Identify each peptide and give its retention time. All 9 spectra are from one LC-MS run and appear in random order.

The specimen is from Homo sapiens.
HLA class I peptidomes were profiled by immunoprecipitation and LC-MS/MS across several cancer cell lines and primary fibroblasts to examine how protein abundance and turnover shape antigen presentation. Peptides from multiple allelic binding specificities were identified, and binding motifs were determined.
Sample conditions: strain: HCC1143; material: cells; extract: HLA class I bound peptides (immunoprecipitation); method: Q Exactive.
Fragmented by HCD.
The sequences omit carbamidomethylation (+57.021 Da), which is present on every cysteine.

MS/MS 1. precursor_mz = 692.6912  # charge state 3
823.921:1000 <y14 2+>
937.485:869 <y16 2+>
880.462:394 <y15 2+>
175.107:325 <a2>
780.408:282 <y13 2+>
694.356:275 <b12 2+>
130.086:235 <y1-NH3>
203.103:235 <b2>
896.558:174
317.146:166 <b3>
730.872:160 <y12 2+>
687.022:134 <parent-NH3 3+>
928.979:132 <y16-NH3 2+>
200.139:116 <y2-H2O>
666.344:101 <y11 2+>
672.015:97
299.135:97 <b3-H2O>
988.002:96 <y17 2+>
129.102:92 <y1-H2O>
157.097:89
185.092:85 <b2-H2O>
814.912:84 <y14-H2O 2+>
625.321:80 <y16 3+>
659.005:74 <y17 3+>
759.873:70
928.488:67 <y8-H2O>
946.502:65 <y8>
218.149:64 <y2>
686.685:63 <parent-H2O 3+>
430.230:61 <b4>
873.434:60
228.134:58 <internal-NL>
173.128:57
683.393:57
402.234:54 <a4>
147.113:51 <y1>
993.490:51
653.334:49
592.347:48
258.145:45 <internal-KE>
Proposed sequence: TTNLSVEEQKEKERGEAK
Confidence in the match: 0.99
RT: 41.7 min

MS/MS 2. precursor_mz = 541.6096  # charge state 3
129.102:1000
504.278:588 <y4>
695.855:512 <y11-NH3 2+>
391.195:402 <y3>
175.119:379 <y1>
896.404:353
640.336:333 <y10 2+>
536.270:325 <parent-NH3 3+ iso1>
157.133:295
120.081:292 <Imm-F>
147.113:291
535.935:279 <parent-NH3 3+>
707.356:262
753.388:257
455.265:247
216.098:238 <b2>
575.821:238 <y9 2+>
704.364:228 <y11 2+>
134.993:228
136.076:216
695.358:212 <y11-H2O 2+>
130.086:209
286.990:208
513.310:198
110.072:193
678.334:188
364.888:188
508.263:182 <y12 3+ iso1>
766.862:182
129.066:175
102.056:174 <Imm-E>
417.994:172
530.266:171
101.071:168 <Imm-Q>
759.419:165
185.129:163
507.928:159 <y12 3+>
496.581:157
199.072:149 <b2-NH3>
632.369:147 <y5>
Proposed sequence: TNQEKEFNKLSER
Confidence in the match: 0.99
RT: 55.8 min

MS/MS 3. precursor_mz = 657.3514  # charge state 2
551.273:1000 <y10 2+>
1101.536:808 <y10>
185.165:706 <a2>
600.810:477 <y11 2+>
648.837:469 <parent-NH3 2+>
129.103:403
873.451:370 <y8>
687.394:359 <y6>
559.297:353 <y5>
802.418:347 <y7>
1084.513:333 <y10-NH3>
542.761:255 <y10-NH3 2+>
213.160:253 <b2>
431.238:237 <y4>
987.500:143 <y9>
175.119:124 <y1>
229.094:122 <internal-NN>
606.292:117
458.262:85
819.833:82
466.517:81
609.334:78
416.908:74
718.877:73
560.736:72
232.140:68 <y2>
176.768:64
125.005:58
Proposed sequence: LVNNADKQQAGR
Confidence in the match: 0.99
RT: 27.0 min

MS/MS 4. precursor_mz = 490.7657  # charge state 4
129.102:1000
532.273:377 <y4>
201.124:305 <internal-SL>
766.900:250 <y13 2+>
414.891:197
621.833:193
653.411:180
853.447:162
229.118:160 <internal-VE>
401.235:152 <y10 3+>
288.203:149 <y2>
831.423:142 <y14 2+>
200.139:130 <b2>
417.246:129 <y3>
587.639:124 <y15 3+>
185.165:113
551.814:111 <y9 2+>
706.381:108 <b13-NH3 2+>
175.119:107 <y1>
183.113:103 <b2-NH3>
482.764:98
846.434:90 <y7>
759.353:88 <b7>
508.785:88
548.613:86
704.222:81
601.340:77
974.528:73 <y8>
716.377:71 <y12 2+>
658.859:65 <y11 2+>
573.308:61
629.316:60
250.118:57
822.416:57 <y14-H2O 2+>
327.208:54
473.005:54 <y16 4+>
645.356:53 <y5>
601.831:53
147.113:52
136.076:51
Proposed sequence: AKVETDDVKKNSLDELR
Confidence in the match: 0.99
RT: 79.1 min

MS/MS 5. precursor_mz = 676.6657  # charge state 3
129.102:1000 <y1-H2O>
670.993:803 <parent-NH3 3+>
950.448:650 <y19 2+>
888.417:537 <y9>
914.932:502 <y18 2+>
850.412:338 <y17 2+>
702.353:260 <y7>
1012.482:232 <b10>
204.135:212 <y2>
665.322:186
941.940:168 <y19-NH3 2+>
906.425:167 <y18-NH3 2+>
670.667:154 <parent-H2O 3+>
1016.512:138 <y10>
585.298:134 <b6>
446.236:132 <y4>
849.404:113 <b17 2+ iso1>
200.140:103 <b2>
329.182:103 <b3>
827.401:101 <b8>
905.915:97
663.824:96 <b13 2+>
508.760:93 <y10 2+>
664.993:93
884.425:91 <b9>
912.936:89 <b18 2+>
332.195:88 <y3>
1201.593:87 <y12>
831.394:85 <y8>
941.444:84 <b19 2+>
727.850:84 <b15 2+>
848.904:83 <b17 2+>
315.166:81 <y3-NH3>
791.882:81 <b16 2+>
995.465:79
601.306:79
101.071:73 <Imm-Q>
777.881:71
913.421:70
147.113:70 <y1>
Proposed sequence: KAEGAQNQGQKGEGAQNQGK
Confidence in the match: 0.99
RT: 18.8 min

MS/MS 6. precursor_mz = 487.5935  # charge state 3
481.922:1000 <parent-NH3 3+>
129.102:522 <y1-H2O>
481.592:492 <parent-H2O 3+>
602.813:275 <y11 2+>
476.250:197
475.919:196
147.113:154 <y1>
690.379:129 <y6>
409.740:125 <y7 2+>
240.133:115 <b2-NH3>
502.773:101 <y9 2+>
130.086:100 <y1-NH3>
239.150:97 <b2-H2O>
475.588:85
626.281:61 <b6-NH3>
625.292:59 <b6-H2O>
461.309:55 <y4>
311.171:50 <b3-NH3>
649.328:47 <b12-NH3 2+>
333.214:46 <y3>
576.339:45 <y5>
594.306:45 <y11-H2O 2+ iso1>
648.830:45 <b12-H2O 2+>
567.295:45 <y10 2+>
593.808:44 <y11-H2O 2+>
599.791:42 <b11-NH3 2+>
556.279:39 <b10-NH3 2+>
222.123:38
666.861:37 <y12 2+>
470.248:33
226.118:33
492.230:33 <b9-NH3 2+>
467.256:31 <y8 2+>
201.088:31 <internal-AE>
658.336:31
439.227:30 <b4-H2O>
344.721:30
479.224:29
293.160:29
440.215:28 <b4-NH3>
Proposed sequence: QKAEADKNDKSVK
Confidence in the match: 0.99
RT: 16.1 min

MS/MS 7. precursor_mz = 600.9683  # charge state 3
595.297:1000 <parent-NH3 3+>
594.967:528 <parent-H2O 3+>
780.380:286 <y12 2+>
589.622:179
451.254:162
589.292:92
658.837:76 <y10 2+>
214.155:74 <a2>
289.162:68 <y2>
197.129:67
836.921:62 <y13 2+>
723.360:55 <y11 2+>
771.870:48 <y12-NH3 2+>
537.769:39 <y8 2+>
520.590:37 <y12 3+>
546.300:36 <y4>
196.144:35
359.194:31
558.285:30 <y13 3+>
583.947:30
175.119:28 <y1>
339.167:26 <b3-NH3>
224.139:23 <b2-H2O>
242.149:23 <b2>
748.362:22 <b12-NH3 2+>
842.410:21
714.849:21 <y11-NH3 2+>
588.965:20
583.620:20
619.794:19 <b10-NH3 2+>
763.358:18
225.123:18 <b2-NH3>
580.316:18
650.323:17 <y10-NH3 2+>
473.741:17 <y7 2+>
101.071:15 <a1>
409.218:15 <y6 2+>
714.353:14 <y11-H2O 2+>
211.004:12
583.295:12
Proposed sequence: QLNENKQERDKENR
Confidence in the match: 0.99
RT: 20.1 min

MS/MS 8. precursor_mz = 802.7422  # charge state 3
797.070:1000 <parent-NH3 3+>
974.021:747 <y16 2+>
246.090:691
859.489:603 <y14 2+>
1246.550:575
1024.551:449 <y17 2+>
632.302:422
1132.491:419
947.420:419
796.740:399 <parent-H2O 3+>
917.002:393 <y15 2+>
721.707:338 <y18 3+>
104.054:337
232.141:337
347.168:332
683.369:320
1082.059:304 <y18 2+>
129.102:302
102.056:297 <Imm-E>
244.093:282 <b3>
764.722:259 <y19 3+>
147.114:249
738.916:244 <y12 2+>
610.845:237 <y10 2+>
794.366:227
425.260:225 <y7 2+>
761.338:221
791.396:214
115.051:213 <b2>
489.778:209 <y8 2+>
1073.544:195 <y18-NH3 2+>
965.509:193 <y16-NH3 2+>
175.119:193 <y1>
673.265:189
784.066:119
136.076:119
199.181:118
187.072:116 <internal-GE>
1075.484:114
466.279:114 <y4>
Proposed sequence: GGEDTNDLQQKLEEVRQPPPR
Confidence in the match: 0.99
RT: 122.6 min

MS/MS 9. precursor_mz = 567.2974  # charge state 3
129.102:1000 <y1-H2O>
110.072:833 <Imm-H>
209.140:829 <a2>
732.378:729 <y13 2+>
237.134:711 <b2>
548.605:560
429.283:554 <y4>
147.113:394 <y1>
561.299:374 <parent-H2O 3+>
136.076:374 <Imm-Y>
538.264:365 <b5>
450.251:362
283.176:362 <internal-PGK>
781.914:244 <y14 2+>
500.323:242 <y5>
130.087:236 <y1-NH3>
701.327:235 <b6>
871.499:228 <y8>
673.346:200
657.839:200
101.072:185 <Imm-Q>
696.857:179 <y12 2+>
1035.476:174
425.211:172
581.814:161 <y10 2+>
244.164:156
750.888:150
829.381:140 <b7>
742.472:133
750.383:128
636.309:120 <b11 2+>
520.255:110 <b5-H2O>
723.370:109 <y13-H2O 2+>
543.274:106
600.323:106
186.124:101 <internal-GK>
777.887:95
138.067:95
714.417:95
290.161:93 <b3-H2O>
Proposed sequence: HVATEYQENKAPGKK
Confidence in the match: 0.99
RT: 29.6 min